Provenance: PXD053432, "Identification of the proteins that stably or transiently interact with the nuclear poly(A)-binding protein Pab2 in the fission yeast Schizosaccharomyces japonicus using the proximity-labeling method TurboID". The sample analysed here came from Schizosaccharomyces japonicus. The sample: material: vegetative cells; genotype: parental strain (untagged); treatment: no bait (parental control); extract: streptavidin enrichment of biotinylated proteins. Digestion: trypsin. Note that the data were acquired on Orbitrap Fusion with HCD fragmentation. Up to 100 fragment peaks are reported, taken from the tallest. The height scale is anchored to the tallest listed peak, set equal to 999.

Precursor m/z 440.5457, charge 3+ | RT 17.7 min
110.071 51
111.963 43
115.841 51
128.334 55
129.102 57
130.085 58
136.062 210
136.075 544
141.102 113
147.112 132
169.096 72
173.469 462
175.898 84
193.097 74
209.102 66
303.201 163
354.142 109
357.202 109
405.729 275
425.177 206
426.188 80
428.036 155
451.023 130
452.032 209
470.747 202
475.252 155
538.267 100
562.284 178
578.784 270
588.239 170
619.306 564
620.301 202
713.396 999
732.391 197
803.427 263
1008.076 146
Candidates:
#1 YSEHAIGSGN[Deamidated]GVK (0.98)
Modified residues: deamidation on N10 | Elemental formula: C56H86N16O21 | Intensity explained: 49% | Bonds covered: 9 of 12 | Protein: 2-isopropylmalate synthase (leu3, B6K1B6) | Protein positions: 525-537 | Taxon: Schizosaccharomyces japonicus
Ions assigned:
110.071: H immonium
129.102: y1-H2O
130.085: y1-NH3
136.075: Y immonium
147.112: y1
209.102: int. HA
303.201: y3
354.142: int. SEH
425.177: int. SEHA
470.747: y10²⁺
475.252: y5
562.284: y6
578.784: y12²⁺
588.239: b5
619.306: y7
732.391: y8
803.427: y9